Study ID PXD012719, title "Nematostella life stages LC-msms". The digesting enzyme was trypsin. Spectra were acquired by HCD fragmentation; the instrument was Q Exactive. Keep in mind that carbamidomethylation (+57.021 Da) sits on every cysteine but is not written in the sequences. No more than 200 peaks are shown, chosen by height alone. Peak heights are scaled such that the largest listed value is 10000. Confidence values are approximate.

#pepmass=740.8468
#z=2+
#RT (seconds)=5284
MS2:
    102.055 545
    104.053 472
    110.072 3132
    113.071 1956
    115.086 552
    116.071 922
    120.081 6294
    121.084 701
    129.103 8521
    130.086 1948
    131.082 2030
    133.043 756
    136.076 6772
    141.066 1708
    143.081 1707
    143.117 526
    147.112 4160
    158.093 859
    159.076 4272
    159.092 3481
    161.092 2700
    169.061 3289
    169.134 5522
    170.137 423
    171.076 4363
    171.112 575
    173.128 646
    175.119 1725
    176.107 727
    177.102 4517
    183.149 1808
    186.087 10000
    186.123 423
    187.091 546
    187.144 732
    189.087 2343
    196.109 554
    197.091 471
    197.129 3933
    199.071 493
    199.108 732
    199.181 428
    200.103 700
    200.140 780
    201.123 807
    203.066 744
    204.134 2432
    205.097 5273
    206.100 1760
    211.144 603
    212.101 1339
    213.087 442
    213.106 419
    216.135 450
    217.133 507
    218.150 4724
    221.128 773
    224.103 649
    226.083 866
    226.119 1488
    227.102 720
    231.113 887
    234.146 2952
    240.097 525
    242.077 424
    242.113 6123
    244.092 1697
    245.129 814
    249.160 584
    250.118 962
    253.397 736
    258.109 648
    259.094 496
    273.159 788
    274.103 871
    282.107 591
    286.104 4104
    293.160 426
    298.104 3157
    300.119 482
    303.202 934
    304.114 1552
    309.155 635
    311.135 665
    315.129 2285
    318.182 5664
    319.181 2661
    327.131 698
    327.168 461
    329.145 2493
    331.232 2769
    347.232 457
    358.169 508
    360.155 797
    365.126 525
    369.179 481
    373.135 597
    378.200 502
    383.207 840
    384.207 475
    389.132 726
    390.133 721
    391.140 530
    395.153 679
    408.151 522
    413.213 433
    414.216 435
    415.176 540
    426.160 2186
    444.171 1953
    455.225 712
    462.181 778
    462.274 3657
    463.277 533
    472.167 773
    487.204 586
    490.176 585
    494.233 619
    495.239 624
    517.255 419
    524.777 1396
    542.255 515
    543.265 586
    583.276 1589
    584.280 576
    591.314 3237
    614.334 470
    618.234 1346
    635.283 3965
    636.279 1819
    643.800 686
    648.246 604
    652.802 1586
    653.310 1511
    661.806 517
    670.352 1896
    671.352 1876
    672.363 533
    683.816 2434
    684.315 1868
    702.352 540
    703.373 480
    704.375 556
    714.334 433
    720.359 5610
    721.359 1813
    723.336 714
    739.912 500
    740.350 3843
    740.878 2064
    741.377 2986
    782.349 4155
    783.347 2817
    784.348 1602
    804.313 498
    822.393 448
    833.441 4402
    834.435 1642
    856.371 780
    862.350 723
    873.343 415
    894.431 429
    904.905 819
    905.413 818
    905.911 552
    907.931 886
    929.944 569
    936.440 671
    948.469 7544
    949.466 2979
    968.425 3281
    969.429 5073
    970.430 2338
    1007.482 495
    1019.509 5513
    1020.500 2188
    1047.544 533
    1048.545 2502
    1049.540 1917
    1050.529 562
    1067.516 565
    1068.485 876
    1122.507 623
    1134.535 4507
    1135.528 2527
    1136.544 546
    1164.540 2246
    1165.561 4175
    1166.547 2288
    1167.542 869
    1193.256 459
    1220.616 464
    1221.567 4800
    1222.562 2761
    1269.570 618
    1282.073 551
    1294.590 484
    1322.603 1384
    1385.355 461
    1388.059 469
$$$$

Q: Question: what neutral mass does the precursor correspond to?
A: A neutral mass of 1479.679 Da follows from (m/z − 1.00728) × 2.

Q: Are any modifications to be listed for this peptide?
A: No.

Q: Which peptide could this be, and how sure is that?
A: ASTSDADIEEMLAK
How sure: 0.99

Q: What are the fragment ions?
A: 102.055 (E immonium), 104.053 (M immonium), 129.103 (y1-H2O), 130.086 (y1-NH3), 131.082 (a2), 141.066 (b2-H2O), 147.112 (y1), 159.076 (b2), 200.140 (y2-H2O), 201.123 (y2-NH3), 218.150 (y2), 242.113 (b3-H2O), 274.103 (internal-SDA), 286.104 (internal-TSD-H2O), 304.114 (internal-TSD), 329.145 (b4-H2O), 331.232 (y3), 389.132 (internal-SDAD), 390.133 (internal-EEM), 444.171 (b5-H2O), 462.181 (b5), 462.274 (y4), 463.277 (y4 13C), 487.204 (internal-DIEE), 591.314 (y5), 648.246 (b7), 652.802 (y12-H2O 2+), 653.310 (y12-H2O 2+ 13C), 661.806 (y12 2+), 702.352 (y6-H2O), 720.359 (y6), 721.359 (y6 13C), 833.441 (y7), 948.469 (y8), 949.466 (y8 13C), 1019.509 (y9), 1134.535 (y10), 1135.528 (y10 13C), 1221.567 (y11), 1222.562 (y11 13C), 1322.603 (y12)

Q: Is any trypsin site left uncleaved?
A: No missed cleavages.

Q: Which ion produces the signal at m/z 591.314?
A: That peak, m/z 591.314, is y5: the last 5 residues (EMLAK), charge 1+.

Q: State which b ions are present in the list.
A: b2, b5 and b7.

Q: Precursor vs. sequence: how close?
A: Calculated m/z 740.8454 implies an error of +1.9 ppm.